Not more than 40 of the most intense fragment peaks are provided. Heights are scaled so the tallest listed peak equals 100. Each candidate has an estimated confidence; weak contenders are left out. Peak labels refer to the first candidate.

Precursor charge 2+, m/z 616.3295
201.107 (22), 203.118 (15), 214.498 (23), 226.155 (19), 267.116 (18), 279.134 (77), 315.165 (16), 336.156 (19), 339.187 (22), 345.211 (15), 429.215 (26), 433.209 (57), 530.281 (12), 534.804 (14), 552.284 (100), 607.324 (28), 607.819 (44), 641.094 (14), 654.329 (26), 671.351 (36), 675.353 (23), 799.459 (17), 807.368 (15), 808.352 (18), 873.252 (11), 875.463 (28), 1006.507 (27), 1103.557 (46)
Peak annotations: [(279.134, "y2"), (336.156, "y3"), (433.209, "y4"), (675.353, "y6"), (875.463, "y7"), (1006.507, "y8"), (1103.557, "y9"), (552.284, "y9++"), (226.155, "b2"), (671.351, "b5"), (799.459, "b6"), (339.187, "b3-H2O"), (654.329, "b5-NH3"), (607.324, "precursor-H2O++"), (607.819, "precursor-NH3++"), (315.165, "int. K[+72.0211]N"), (429.215, "int. PMK[+72.0211]")]
Rank 1: KPMK[+72.0211]NKPGPY (90%)
Monoisotopic mass: 1230.6431 Da
Cleavages seen: 8 of 9
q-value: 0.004
Protein: Nucleolar and coiled-body phosphoprotein 1 (NOLC1, Q14978)
Protein positions: 280-289
Order taken from the database: P9-Y10

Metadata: This one is from Homo sapiens. Experimental condition: strain: HepG2; material: cells; health: hepatoblastoma; genotype: SIRT1 knockout; extract: lysine lactylation peptide enrichment (pan anti-Kla). Enzyme used for proteolysis: trypsin. Instrument used: Q Exactive HF. Fragmentation used: HCD.